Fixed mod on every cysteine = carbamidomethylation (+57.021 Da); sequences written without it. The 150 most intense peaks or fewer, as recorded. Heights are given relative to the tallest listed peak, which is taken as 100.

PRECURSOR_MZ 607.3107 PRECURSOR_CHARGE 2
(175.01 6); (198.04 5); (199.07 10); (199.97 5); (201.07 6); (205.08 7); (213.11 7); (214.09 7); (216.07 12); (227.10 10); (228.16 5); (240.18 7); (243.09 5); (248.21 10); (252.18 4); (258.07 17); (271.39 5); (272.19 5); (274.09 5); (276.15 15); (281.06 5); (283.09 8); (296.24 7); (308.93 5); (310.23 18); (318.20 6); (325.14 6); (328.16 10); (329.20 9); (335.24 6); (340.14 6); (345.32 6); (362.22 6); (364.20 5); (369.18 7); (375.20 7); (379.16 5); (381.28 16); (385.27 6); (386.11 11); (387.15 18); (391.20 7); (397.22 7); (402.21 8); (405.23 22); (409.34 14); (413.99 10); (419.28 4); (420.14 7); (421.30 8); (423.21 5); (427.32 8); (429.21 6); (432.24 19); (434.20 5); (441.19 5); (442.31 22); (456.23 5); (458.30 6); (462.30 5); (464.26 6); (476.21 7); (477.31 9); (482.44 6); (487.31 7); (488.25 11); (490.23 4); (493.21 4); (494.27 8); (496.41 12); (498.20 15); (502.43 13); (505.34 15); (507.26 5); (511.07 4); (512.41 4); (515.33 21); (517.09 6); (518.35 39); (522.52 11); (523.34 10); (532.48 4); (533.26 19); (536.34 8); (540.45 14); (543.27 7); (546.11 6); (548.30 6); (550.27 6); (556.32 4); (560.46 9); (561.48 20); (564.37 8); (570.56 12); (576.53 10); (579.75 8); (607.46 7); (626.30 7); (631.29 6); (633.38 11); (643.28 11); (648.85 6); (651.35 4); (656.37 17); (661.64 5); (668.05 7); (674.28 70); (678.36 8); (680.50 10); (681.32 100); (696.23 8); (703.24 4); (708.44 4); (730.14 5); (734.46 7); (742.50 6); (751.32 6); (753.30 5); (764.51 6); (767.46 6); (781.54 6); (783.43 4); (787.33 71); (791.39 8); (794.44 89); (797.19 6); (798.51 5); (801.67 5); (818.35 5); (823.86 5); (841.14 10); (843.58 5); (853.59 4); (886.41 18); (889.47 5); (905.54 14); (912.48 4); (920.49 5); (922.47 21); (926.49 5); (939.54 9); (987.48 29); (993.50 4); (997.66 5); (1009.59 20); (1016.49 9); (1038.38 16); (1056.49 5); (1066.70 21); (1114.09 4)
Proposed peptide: FGSQIYLEEK, probability 99%
Elemental formula: C56H84N12O18
Monoisotopic mass: 1212.6027 Da
Precursor error: +3.5 ppm
Backbone bonds with an ion: 8 of 9
Protein: Prefoldin subunit 4 (CGC20_26820, A0A3Q8ID97)
Location: 118-127
Species: Leishmania donovani
Peak annotations:
ion	m/z
b2	205.08
b3-H2O	274.09
y2	276.15
y3-H2O	387.15
b4-H2O	402.21
y3	405.23
b4	420.14
y8++ or a5	505.34
b5-H2O	515.33
y4	518.35
b5	533.26
b6-H2O	678.36
y5	681.32
b7-H2O	791.39
y6	794.44
b8-H2O	920.49
y7	922.47
y8	1009.59
y9	1066.70

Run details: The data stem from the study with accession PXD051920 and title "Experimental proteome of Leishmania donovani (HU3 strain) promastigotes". Organism: Leishmania donovani. enzyme=trypsin. Acquisition instrument: LTQ Orbitrap Velos. Fragment m/z values are accurate only to about 0.5.